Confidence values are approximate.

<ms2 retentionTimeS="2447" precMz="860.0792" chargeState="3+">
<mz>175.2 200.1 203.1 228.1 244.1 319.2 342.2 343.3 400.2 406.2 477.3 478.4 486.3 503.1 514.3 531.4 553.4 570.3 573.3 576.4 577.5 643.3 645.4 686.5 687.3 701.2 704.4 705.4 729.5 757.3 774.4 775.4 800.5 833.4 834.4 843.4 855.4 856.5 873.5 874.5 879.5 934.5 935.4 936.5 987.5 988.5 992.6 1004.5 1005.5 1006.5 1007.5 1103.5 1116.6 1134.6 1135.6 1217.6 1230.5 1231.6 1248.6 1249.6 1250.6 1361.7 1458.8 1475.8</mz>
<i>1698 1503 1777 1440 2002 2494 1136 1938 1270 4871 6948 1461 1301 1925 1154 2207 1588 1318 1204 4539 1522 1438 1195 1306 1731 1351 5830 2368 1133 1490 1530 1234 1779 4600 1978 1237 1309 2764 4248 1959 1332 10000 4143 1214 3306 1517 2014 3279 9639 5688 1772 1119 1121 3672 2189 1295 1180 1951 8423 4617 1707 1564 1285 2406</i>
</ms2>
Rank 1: MATNINEVMVNINEATEQVASGSR
Confidence: confident, 99%
Modifications: none
Chemical formula: C104H176N32O40S2
Share of listed intensity explained: 80%
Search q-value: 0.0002
Fragment matches: 175.2: y1, 203.1: b2, 244.1: y2-H2O, 319.2: y3, 400.2: b4-H2O, 406.2: y4, 477.3: y5, 478.4: y5 isotope, 514.3: b5-NH3, 531.4: b5, 576.4: y6, 577.5: y6 isotope, 645.4: b6, 686.5: y7-H2O, 687.3: y7-NH3, 704.4: y7, 705.4: y7 isotope, 729.5: y14-H2O++, 757.3: b7-NH3, 774.4: b7, 833.4: y8, 834.4: y8 isotope, 855.4: b8-H2O, 856.5: b8-NH3, 873.5: b8 or b16++, 934.5: y9, 935.4: y9 isotope, 987.5: b9-NH3 or y10-H2O, 1004.5: b9, 1005.5: y10, 1006.5: y10 isotope, 1103.5: b10, 1116.6: y11-H2O, 1134.6: y11, 1135.6: y11 isotope, 1217.6: b11, 1231.6: y12-NH3, 1248.6: y12, 1249.6: y12 isotope, 1361.7: y13, 1458.8: y14-NH3, 1475.8: y14

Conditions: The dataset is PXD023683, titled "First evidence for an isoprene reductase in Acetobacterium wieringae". Recorded for this sample: organism: enrichment culture (Acetobacterium wieringae and Comamonas sp.); material: cells; medium: H2/bicarbonate minimal medium; treatment: isoprene; time: 10 days. The peptides come from proteins digested with trypsin. The instrument was Orbitrap Fusion Lumos, and the fragmentation method was HCD. Fragment masses are of low resolution, good to about 0.5 m/z.